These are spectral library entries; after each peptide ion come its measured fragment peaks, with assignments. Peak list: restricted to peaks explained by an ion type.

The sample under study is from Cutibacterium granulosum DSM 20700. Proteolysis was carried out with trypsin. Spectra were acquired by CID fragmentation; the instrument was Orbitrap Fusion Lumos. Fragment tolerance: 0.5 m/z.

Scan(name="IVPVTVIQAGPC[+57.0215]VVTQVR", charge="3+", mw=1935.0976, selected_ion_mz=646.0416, mz_array=[274.24,402.28,479.80,503.38,602.36,607.75,609.46,610.32,618.38,664.42,722.57,764.49,862.70,921.51,958.62,1015.59], intensity_array=[21,24,18,45,20,28,56,19,36,68,25,15,100,14,14,14], ann=["y2","y3","y8²⁺","y4","y5","y11²⁺","b6","b6 13C","b12²⁺","y12²⁺","b7","y14²⁺","y16²⁺","b9","y8","y9"])
Match probability: 99%

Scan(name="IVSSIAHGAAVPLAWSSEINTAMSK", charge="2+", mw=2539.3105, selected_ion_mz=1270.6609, mz_array=[651.35,680.50,708.46,764.47,765.50,836.56,907.63,908.63,978.66,980.60,985.81,988.69,1006.70,1007.69,1067.60,1068.63,1216.88,1253.74,1254.67,1287.89,1324.74,1473.96,1474.96,1516.91,1517.88,1534.90,1535.88,1633.98,1634.98,1704.98,1705.98,1776.02,1777.02,1778.05,1833.06,1834.04,1890.08,1891.06,1970.11,1971.11], intensity_array=[7,5,11,5,10,15,34,8,10,6,6,7,80,23,15,4,6,13,4,7,8,11,5,6,6,100,49,15,8,14,8,7,9,4,22,14,7,6,8,4], ann=["y6","a7","b7","y7","b8","b9","b10","b10 13C","a11","y9","y19²⁺","b11-H2O","b11","b11 13C","y10","y10 13C","b13","y11","y11 13C","b14","y12","b15","b15 13C","y14-H2O","y14-NH3","y14","y14 13C","y15","y15 13C","y16","y16 13C","y17","b18","b18 13C","y18","y18 13C","b19","b19 13C","y19","y19 13C"])
Match probability: 99%